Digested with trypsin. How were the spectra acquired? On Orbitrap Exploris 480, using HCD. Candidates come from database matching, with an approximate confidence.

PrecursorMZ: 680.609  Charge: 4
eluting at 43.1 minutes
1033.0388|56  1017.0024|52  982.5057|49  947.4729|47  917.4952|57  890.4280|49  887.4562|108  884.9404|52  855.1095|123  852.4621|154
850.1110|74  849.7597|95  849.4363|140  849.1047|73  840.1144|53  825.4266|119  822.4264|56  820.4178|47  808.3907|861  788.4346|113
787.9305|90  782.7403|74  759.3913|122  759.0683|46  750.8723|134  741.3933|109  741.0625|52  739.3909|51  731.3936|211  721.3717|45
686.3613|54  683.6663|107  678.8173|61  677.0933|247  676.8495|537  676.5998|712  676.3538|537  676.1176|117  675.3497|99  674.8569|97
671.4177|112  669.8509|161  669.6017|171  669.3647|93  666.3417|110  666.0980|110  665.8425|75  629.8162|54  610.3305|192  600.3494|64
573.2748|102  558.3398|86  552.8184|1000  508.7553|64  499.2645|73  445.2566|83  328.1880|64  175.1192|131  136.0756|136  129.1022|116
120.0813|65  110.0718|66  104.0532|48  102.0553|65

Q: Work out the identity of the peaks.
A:
ion	m/z
y1+	175.12
y4+	445.26
y5+	558.34
y6+	671.42
y9++	552.82
y10++	610.33
y11++	674.86
y12++	731.39
y13++	787.93
y14++	852.46
y16++	982.51
y17++	1033.04
y18+++	741.06
y21+++	855.11
b4+	499.26
b5++	328.19
b7+	887.46
b8++	508.76
b9++	573.27
b10++	629.82
b11++	686.36
b12++	750.87
b13++	808.39
b16+++	683.67
b17+++	721.37
b18+++	759.07
b19+++	782.74
b20+++	825.43
b21+++	849.10
y11-H2O++	665.84
y11-NH3++	666.34
b2-NH3++	120.08
b6-NH3+	739.39
precursor-H2O++++	676.12
precursor-NH3++++	676.35
imm(E)	102.06
imm(M)	104.05
imm(Y)	136.08
precursor-NH3++++ isotope	676.60
precursor-NH3++++ 2nd isotope	676.85
y18+++ isotope	741.39
y13++ isotope	788.43
b21+++ isotope	849.44

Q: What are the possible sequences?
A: RVNERTMEELLEDYNRLIAQAR
Match confidence: high

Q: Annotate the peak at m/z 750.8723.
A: At m/z 750.8723: b12++, corresponding to the first 12 residues (RVNERTMEELLE), charge 2+.

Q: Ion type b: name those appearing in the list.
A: b4, b5, b7, b8, b9, b10, b11, b12, b13, b16, b17, b18, b19, b20 and b21.

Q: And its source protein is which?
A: Dihydrolipoamide acetyltransferase component of pyruvate dehydrogenase complex (Amuc_0885, B2UQI3), residues 307 to 328.

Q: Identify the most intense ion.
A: The m/z 552.8184 peak is y9++, meaning the last 9 residues (YNRLIAQAR), charge 2+.